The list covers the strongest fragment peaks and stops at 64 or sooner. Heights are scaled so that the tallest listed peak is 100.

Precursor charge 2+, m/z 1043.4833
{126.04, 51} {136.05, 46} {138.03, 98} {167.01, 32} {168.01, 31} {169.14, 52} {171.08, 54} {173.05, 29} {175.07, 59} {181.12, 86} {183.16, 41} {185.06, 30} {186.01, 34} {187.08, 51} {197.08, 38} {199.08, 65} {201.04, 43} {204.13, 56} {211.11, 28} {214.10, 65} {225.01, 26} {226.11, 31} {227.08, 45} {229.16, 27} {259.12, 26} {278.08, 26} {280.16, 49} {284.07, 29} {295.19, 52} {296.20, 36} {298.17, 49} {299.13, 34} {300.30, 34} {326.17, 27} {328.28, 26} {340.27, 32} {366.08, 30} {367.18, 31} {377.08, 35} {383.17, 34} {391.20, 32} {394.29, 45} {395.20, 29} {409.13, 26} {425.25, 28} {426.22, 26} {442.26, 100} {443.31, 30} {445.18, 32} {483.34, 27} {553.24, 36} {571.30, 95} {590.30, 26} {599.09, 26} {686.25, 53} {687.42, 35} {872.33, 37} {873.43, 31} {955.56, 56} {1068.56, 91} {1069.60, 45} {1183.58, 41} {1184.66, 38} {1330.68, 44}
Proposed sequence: VNPTVFFDIT(+79.97)ADDEPLGR (99%)
Modified residues: phosphorylation on T10
Calculated mass: 2084.9456 Da
Mass error: +3.1 ppm
Backbone bonds with an ion: 6 of 17
Protein: Peptidyl-prolyl cis-trans isomerase A (Ppia, P17742)
Position in protein: 2-19
Taxon: Mus musculus
Peak labels: 442.26 = y4, 571.30 = y5, 1068.56 = y10-H3PO4, 214.10 = b2, 175.07 = y1, 686.25 = y6, 1069.60 = y10-H3PO4 isotope, 1330.68 = y12-H3PO4, 1183.58 = y11-H3PO4, 1184.66 = y11-H3PO4 isotope, 197.08 = b2-NH3, 872.33 = y8, 186.01 = a2, 443.31 = y4 isotope, 425.25 = y4-NH3, 483.34 = a5, 328.28 = y3-NH3

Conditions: Organism of origin: Mus musculus. Acquisition was done on Orbitrap Fusion Lumos. Expect fragment mass errors of up to 0.5 m/z.